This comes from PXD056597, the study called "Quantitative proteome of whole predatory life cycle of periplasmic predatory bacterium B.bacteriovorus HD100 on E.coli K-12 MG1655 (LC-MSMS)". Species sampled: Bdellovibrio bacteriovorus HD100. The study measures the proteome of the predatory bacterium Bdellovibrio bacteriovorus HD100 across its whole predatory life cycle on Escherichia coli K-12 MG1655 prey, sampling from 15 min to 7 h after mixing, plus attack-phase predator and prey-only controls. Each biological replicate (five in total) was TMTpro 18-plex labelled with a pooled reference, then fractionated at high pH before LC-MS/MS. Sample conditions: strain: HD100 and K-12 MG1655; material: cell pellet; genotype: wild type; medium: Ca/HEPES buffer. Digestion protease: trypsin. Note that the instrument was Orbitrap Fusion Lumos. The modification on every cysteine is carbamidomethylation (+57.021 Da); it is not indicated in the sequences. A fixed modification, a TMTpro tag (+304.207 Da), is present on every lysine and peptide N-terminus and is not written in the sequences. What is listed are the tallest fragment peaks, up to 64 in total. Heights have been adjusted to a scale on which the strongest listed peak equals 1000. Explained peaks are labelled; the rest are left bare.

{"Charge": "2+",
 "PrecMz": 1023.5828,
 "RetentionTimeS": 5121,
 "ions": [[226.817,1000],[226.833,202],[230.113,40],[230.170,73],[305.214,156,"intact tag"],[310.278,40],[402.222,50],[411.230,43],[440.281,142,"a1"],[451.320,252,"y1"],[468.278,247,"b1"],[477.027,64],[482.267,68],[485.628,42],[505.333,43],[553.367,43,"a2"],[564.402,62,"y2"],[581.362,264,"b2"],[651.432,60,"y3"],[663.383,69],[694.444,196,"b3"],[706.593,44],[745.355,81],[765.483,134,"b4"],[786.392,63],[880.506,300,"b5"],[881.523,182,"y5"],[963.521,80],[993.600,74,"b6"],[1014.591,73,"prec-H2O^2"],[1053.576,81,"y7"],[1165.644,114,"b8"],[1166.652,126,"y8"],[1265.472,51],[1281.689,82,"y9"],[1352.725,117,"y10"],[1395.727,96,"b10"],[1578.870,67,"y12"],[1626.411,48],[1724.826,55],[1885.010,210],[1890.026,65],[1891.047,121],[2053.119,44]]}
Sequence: YLLADLGDTESLK
Conf.: 99%
Formula: C80[13C]14H154N16[15N]4O29
Theoretical neutral mass: 2045.1542 Da
Error: -1.5 ppm
Intensity explained: 52%
Cleavages seen: 10 of 12
Protein's organism: Bdellovibrio bacteriovorus
Measured neutral mass: 2045.151 Da
Order taken from the database: G7-D8, T9-E10